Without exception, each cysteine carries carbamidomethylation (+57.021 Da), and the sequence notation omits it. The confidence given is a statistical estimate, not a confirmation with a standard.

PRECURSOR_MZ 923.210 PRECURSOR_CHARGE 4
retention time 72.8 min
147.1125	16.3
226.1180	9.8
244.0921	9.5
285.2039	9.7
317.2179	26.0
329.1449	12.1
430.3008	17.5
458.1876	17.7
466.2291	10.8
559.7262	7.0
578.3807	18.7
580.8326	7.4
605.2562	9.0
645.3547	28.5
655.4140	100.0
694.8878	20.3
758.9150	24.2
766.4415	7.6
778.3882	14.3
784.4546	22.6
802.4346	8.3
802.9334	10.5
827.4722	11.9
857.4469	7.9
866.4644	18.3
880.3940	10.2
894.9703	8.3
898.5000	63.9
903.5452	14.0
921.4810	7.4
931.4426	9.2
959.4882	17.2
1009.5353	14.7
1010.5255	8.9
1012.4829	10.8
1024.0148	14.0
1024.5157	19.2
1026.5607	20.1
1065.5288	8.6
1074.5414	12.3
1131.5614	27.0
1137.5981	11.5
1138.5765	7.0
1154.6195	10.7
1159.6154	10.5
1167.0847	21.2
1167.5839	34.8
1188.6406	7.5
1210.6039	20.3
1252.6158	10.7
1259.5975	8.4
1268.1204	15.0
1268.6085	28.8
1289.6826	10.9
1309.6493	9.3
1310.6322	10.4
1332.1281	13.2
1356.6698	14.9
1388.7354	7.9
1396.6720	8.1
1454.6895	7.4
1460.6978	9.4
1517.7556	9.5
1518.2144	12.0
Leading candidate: RKPPVPLDWAEVQSQGEETNASDQQNEPQLGLK as its M+1 isotope
Reliability: 0.90
Modifications: none | Elemental formula: C158H250N46O56 | Protein's organism: Homo sapiens | Precursor neutral mass: 3688.811 Da (M+1 peak) | Order taken from the database: R1-K2, P3-V5, P6-D8, W9-A10, P28-Q29, G31-L32
Peaks accounted for:
147.1125	16.3 = y1
226.1180	9.8 = internal-PQ
244.0921	9.5 = internal-DQ
285.2039	9.7 = b2
317.2179	26.0 = y3
329.1449	12.1 = ?
430.3008	17.5 = y4
458.1876	17.7 = ?
466.2291	10.8 = ?
559.7262	7.0 = ?
578.3807	18.7 = b5
580.8326	7.4 = b10^2
605.2562	9.0 = ?
645.3547	28.5 = b11^2
655.4140	100.0 = y6
694.8878	20.3 = b12^2
758.9150	24.2 = b13^2
766.4415	7.6 = y7-H2O
778.3882	14.3 = b21^3
784.4546	22.6 = y7
802.4346	8.3 = b14^2
802.9334	10.5 = b14^2 13C
827.4722	11.9 = ?
857.4469	7.9 = b15-H2O^2
866.4644	18.3 = b15^2
880.3940	10.2 = ?
894.9703	8.3 = b16^2
898.5000	63.9 = y8
903.5452	14.0 = b8
921.4810	7.4 = ?
931.4426	9.2 = ?
959.4882	17.2 = b17^2
1009.5353	14.7 = y9-NH3
1010.5255	8.9 = ?
1012.4829	10.8 = ?
1024.0148	14.0 = b18^2
1024.5157	19.2 = b18^2 13C
1026.5607	20.1 = y9
1065.5288	8.6 = b19-H2O^2
1074.5414	12.3 = b19^2
1131.5614	27.0 = b20^2
1137.5981	11.5 = y10-NH3
1138.5765	7.0 = ?
1154.6195	10.7 = y10
1159.6154	10.5 = ?
1167.0847	21.2 = b21^2
1167.5839	34.8 = b21^2 13C
1188.6406	7.5 = ?
1210.6039	20.3 = b22^2
1252.6158	10.7 = y11-NH3
1259.5975	8.4 = b23-NH3^2
1268.1204	15.0 = b23^2
1268.6085	28.8 = ?
1289.6826	10.9 = b11
1309.6493	9.3 = ?
1310.6322	10.4 = ?
1332.1281	13.2 = b24^2
1356.6698	14.9 = y12
1388.7354	7.9 = ?
1396.6720	8.1 = ?
1454.6895	7.4 = ?
1460.6978	9.4 = ?
1517.7556	9.5 = ?
1518.2144	12.0 = ?

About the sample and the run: The sample is from Homo sapiens. Sample details: strain: NB4; material: cells; medium: RPMI-1640; method: label-free nanoLC-MS/MS, Q Exactive, Top10 HCD. Digestion of the proteins employed trypsin. Dissociation method: HCD.